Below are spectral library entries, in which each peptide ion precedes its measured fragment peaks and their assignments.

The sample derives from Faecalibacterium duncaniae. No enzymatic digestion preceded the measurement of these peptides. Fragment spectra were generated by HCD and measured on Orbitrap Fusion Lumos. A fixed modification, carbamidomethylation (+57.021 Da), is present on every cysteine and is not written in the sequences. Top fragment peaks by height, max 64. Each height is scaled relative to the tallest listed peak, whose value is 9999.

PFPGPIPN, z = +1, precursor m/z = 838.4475
84.045 : 276
86.097 : 1465 (immonium L/I)
93.157 : 229
101.071 : 243
110.072 : 513
115.087 : 238
116.071 : 285
120.081 : 624 (immonium F)
136.076 : 231
155.082 : 1446
169.134 : 293
178.173 : 415
183.150 : 2744
197.129 : 248
211.145 : 1161
212.104 : 386 (y2-H2O)
213.088 : 285
215.140 : 1083
217.134 : 1204 (a2)
226.119 : 602
229.155 : 781
230.114 : 4545 (y2)
240.171 : 528
244.130 : 680
245.114 : 365
245.129 : 1626 (b2)
252.135 : 1872 (PGP internal)
268.166 : 329 (GPI internal)
284.125 : 881
337.225 : 9999
340.163 : 447
342.183 : 392 (b3)
365.220 : 9203 (PGPI internal)
369.214 : 237
397.209 : 440
399.204 : 704 (b4)
399.261 : 388
415.221 : 395
434.278 : 322
440.252 : 577 (y4)
455.266 : 213
462.273 : 618 (PGPIP internal)
463.195 : 257
484.293 : 548
495.213 : 215
496.215 : 335
497.274 : 269 (y5)
512.288 : 754
514.225 : 286
526.228 : 217
576.320 : 447
577.300 : 1467 (y6-NH3)
581.346 : 1334 (a6)
594.327 : 7416 (y6)
609.342 : 1450 (b6)
610.304 : 488
645.338 : 487
690.346 : 312
691.348 : 1045
722.386 : 370
723.390 : 3388
741.396 : 1108 (y7)
774.356 : 220
821.391 : 282
Probability: 99%

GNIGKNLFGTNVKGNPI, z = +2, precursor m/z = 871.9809
129.103 : 4043
172.072 : 3537 (b2)
186.124 : 2146
228.135 : 476
229.156 : 9999 (y2)
255.146 : 488
257.162 : 879 (a3)
283.141 : 501
285.157 : 999 (b3)
299.209 : 533 (IGK internal)
300.168 : 914 (GKN internal)
325.152 : 609 (b4-NH3)
342.179 : 896 (b4)
372.189 : 563 (GTNV internal)
413.253 : 498 (NIGK internal)
528.316 : 1673 (y5)
566.307 : 501 (b6-H2O)
567.297 : 620 (b6-NH3)
584.318 : 856 (b6)
658.811 : 713
671.350 : 682
672.352 : 682
697.402 : 876 (b7)
698.405 : 1045
701.893 : 856
730.912 : 709
750.401 : 825
758.411 : 958
758.913 : 3154
787.454 : 511
807.439 : 482
819.422 : 858
829.457 : 490
844.474 : 832 (b8)
845.475 : 1008
863.983 : 599
864.476 : 1454
899.498 : 729 (y9)
900.502 : 1576
932.506 : 1088
1029.542 : 480 (y10-NH3)
1030.546 : 528 (y10-NH3 M+1)
1046.557 : 1452
1047.563 : 2156
1117.589 : 668
1118.593 : 750
1160.652 : 601
1161.655 : 773
1199.636 : 485
1200.635 : 487
1215.648 : 533 (b12)
1216.654 : 953
1217.656 : 1335
1231.667 : 617
1232.667 : 979
1274.697 : 890
1275.699 : 1445
1316.613 : 1009
1345.752 : 749
1402.776 : 774
1460.817 : 1048
1499.790 : 983
1515.814 : 729
1516.817 : 2575
Probability: 99%

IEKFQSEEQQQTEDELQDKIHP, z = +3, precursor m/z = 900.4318
110.071 : 1792 (immonium H)
116.071 : 1546 (y1)
127.087 : 695
129.102 : 5737
155.082 : 708
171.077 : 1061
178.166 : 1097
215.140 : 1839 (a2)
217.119 : 640
226.119 : 691
235.120 : 1420 (y2-H2O)
240.099 : 1023 (EQ-H2O internal)
240.135 : 1599
243.135 : 1653 (b2)
244.130 : 688 (DK internal)
251.151 : 640 (IH internal)
253.130 : 2173 (y2)
257.125 : 1126 (QQ internal)
258.109 : 704 (EQ internal)
276.136 : 920 (FQ internal)
314.172 : 1709
346.126 : 657 (SEE internal)
371.230 : 905 (b3)
494.274 : 767 (DKIH internal)
494.311 : 883 (y4)
500.289 : 633 (b4-H2O)
518.300 : 1837 (b4)
605.305 : 816
609.338 : 1915 (y5)
646.358 : 1432 (b5)
720.372 : 772 (y6-NH3)
735.418 : 984
737.398 : 856 (y6)
842.429 : 776
850.481 : 1410 (y7)
862.428 : 917 (b7)
864.455 : 821
868.924 : 644
869.906 : 661
870.409 : 1076
877.406 : 962
878.926 : 9999
891.935 : 1022
892.423 : 1437
894.414 : 779
894.760 : 931 (precursor-NH3^3)
979.504 : 2198
991.476 : 1282 (b8)
1005.465 : 829
1027.475 : 973 (y17^2)
1072.520 : 825
1082.998 : 752 (y18-NH3^2)
1094.551 : 3254 (y9)
1108.527 : 1057
1119.536 : 1489 (b9)
1165.036 : 817 (y19^2)
1165.542 : 1355 (y19^2 M+1)
1205.587 : 712 (y10-H2O)
1209.580 : 1212
1223.594 : 1963 (y10)
1247.596 : 1348 (b10)
1324.643 : 2881 (y11)
1435.676 : 956 (y12-NH3)
1452.709 : 729 (y12)
Probability: 99%